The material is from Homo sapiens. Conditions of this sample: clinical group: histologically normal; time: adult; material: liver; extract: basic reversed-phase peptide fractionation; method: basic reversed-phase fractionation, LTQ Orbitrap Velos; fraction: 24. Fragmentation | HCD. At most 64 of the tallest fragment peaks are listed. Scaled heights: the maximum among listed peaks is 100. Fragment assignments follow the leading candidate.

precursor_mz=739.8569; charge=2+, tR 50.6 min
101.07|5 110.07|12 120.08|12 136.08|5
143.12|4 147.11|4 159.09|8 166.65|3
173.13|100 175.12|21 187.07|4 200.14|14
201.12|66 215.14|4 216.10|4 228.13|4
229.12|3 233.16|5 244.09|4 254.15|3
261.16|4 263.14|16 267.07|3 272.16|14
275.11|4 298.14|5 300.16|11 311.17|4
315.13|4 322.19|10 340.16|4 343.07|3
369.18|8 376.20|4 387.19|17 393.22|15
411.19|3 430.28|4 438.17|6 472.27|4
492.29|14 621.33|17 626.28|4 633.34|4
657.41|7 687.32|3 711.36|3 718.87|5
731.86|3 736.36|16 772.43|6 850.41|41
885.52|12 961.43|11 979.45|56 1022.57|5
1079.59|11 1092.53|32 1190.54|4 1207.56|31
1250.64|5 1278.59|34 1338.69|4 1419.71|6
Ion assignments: y1 = 175.12; y2 = 322.19; y3 = 393.22; y4 = 492.29; y5 = 621.33; y6 = 736.36; y7 = 850.41; y8 = 979.45; y9 = 1092.53; y10 = 1207.56; y11 = 1278.59; b2 = 201.12; b3 = 272.16; b4 = 387.19; y3-17 = 376.20; y8-18 = 961.43; y10-17 = 1190.54; b3-18 = 254.15; b4-18 = 369.18; a2 = 173.13; internal-AD = 187.07; internal-Q[Deamidated]N-28 = 216.10; internal-DL = 229.12; internal-Q[Deamidated]N = 244.09; internal-LAD = 300.16; Imm-F = 120.08
Ranked matches: {"SLADLQ[Deamidated]NDEVAFR": 0.99}
Mods: deamidation on Q6 | Precursor error: -3.8 ppm | Matched intensity: 73% | Measured neutral mass: 1477.699 Da